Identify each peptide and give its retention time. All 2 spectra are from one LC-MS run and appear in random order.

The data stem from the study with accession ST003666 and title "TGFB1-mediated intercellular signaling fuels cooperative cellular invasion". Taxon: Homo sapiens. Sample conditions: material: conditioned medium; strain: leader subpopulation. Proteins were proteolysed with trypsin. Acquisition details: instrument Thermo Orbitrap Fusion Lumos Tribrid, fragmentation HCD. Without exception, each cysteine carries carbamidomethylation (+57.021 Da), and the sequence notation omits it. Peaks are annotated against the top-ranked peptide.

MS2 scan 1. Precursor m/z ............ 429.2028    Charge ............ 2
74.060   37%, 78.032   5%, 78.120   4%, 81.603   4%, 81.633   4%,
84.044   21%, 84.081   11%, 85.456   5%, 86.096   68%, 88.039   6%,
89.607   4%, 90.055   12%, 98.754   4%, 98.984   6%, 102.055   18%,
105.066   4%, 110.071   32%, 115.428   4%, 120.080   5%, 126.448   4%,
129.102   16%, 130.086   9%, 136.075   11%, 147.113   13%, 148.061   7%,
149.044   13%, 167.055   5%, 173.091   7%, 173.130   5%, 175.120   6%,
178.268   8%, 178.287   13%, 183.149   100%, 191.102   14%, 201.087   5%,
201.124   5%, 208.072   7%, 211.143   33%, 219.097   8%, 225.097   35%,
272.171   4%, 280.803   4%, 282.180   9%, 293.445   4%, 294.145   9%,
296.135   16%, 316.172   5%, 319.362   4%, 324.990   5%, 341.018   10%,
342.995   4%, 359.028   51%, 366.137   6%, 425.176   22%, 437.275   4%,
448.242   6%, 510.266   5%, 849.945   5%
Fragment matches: 86.096 imm L/I | 74.060 imm T | 225.097 b2 | 110.071 imm H | 425.176 b4 | 84.044 imm E-H2O | 102.055 imm E | 296.135 b3 | 191.102 y2 | 90.055 y1 | 173.091 y2-H2O
Best candidate: SHAELETA (0.95)
RT: 3.9 min

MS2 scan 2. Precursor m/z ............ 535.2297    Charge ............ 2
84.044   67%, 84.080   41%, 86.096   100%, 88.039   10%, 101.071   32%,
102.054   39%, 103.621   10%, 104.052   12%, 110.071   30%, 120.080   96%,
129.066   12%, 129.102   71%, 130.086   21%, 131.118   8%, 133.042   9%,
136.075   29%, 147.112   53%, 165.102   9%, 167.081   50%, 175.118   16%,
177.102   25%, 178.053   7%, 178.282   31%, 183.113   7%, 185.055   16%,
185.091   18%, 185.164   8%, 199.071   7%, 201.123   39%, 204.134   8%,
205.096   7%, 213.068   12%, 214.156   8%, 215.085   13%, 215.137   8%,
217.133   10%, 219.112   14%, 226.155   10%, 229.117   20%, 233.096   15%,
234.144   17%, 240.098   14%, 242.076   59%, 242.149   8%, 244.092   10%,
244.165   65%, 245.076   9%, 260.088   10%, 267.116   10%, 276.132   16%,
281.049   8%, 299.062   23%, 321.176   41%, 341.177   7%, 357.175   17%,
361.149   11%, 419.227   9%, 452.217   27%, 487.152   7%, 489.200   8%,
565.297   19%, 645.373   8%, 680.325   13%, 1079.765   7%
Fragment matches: 86.096 imm L/I | 129.102 y1-H2O | 84.044 imm E-H2O | 147.112 y1 | 321.176 y3 | 84.080 imm K-NH3 | 102.054 a1 | 452.217 y4 | 130.086 y1-NH3 | 565.297 y5 | 234.144 y2 | 233.096 a2 | 680.325 y6 | 104.052 imm M | 88.039 imm D | 489.200 MEDL internal | 487.152 b4-H2O
Best candidate: EMEDLMSSK (0.99)
RT: 14.1 min